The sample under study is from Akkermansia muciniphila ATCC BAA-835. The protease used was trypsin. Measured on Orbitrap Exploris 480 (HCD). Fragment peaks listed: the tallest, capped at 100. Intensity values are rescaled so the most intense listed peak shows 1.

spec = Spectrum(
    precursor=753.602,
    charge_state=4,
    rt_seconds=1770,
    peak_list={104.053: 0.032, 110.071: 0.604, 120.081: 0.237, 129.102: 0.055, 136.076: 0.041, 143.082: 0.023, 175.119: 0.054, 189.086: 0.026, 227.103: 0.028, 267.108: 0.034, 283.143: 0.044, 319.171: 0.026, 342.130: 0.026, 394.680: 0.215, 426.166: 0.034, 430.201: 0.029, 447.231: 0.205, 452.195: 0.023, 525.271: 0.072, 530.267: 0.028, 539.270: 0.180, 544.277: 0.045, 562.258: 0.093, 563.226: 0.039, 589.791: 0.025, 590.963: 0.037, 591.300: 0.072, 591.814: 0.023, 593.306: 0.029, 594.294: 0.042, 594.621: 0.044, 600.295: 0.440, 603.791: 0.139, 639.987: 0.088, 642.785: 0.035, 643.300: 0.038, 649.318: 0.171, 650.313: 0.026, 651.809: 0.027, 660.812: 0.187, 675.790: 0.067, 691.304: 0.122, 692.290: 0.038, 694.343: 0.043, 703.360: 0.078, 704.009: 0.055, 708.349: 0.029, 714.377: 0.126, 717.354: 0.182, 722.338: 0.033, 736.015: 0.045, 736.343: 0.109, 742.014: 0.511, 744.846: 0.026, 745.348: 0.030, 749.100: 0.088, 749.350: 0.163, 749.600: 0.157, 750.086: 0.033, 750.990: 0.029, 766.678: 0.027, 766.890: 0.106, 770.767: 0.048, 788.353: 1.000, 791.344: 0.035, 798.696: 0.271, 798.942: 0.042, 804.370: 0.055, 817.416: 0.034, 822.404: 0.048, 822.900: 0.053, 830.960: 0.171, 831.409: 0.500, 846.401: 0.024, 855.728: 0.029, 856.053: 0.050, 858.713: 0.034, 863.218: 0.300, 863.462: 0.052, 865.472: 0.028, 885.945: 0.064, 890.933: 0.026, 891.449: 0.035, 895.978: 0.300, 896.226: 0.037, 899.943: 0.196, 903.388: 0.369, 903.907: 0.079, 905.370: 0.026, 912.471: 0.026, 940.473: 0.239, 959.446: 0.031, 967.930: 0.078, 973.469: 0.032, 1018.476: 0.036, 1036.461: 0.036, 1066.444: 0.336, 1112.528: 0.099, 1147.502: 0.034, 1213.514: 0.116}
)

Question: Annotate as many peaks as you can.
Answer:
  110.071 imm. H
  120.081 imm. F
  136.076 imm. Y
  175.119 y1
  189.086 a2
  227.103 int(PE)
  267.108 int(EH)
  319.171 y3
  342.130 int(DPE)
  394.680 y7^2+
  426.166 int(FYD)
  430.201 y4-NH3
  447.231 y4
  452.195 y8^2+
  530.267 b9-H2O^2+
  539.270 b9^2+
  562.258 y5
  563.226 int(HFYD)
  600.295 b15^3+
  603.791 b10^2+
  649.318 b16^3+
  651.809 b11-H2O^2+
  660.812 b11^2+
  675.790 y11^2+
  691.304 y6
  708.349 b12-H2O^2+
  714.377 b6
  717.354 b12^2+
  742.014 b18^3+
  749.100 prec-H2O^4+
  749.350 prec-NH3^4+
  749.600 prec-NH3^4+ M+1
  766.678 y19^3+
  766.890 b13^2+
  788.353 y7
  804.370 y20^3+
  822.404 b14-H2O^2+
  822.900 b14-NH3^2+
  831.409 b14^2+
  855.728 b21^3+
  890.933 b15-H2O^2+
  899.943 b15^2+
  903.388 y8
  940.473 b8
  967.930 y16^2+
  973.469 b16^2+
  1036.461 y17^2+
  1066.444 y9
  1112.528 b18^2+
  1213.514 y10

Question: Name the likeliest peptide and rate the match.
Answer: ESLRDLPEHENIVEHFYDPEDQGSR
Confidence: confident, 99%